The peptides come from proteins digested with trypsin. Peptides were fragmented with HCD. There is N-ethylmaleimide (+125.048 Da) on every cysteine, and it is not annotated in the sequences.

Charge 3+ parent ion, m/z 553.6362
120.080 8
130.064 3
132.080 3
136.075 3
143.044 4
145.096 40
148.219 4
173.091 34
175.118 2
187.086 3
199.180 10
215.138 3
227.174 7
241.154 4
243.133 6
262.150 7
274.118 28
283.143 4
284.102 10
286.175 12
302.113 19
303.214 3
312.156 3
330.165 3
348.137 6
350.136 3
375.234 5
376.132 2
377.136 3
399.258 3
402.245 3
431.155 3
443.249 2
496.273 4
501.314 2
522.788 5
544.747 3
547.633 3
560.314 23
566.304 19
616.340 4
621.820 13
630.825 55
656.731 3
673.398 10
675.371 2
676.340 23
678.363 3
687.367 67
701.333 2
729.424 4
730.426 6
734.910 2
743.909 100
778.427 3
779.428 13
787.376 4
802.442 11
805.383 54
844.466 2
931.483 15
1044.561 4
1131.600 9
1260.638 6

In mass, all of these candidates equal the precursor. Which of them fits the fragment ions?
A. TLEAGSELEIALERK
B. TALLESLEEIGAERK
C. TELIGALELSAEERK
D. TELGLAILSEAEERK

B fits best.

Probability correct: 99%
Explained peaks: 303.214 (y2+) | 560.314 (y5+) | 673.398 (y6+) | 802.442 (y7+) | 931.483 (y8+) | 1044.561 (y9+) | 522.788 (y9++) | 1131.600 (y10+) | 566.304 (y10++) | 1260.638 (y11+) | 630.825 (y11++) | 687.367 (y12++) | 743.909 (y13++) | 496.273 (y13+++) | 779.428 (y14++) | 173.091 (b2+) | 286.175 (b3+) | 399.258 (b4+) | 621.820 (y11-H2O++) | 678.363 (y12-H2O++) | 734.910 (y13-H2O++) | 145.096 (a2+) | 547.633 (precursor-H2O+++) | 199.180 (internal LL-CO) | 215.138 (internal LE-CO) | 227.174 (internal LL) | 243.133 (internal LE) | 312.156 (internal LES-H2O) | 330.165 (internal LES) | 443.249 (internal LLES)
Another precursor seems to contribute: CFLDVGVAR (2+, m/z 552.78): 175.118 (y1+) | 376.132 (b2+) | 402.245 (y4+) | 501.314 (y5+) | 616.340 (y6+) | 729.424 (y7+)